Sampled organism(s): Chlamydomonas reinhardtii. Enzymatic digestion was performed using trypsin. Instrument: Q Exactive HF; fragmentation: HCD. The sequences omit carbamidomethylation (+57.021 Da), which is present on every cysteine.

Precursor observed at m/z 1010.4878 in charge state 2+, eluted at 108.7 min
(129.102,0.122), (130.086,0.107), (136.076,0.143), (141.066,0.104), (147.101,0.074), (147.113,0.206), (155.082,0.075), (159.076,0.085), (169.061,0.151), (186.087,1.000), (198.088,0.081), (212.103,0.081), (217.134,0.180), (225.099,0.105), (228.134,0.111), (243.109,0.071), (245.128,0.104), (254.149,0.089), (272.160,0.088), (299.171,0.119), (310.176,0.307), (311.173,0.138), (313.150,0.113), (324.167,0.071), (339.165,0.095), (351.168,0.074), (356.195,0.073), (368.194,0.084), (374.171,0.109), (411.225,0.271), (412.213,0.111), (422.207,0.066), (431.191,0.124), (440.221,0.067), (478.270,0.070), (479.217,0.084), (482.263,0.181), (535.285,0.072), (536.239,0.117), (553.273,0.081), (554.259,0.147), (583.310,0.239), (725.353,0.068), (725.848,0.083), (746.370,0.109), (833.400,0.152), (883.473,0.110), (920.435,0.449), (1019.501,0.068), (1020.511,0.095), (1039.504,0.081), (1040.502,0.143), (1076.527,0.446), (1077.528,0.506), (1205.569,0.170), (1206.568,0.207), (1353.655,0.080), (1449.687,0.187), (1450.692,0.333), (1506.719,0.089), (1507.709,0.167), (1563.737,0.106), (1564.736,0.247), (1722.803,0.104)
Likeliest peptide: ANLGTGGPFEGVSSYTATYK (very high, 99%)
Modifications: none
Elemental formula: C90H134N22O31
Theoretical neutral mass: 2018.9585 Da
Mass error: +1.2 ppm
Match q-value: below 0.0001
Taxon: Chlamydomonas reinhardtii
Order not shown by the fragments: A1-N2, P8-F9
Fragment ions: {"y1": 147.113, "y2": 310.176, "y3": 411.225, "y4": 482.263, "y5": 583.310, "y6": 746.370, "y7": 833.400, "y8": 920.435, "y9": 1019.501, "y10": 1076.527, "y11": 1205.569, "y13": 1449.687, "y13++": 725.353, "y14": 1506.719, "y15": 1563.737, "b2": 186.087, "b3": 299.171, "b4": 356.195, "y1-H2O": 129.102, "y1-NH3": 130.086, "b2-NH3": 169.061, "b4-NH3": 339.165, "b5-NH3": 440.221, "b7-H2O": 553.273, "b7-NH3": 554.259, "internal GT-H2O": 141.066, "internal GP": 155.082, "internal GT": 159.076, "internal GGP": 212.103, "internal PF-CO": 217.134, "internal NL": 228.134, "internal PF": 245.128, "internal LGT-H2O": 254.149, "internal LGT": 272.160, "internal TGGP": 313.150, "internal PFE": 374.171, "internal GPFE": 431.191, "Y immonium": 136.076, "y13++ M+1": 725.848, "y10 M+1": 1077.528, "y11 M+1": 1206.568}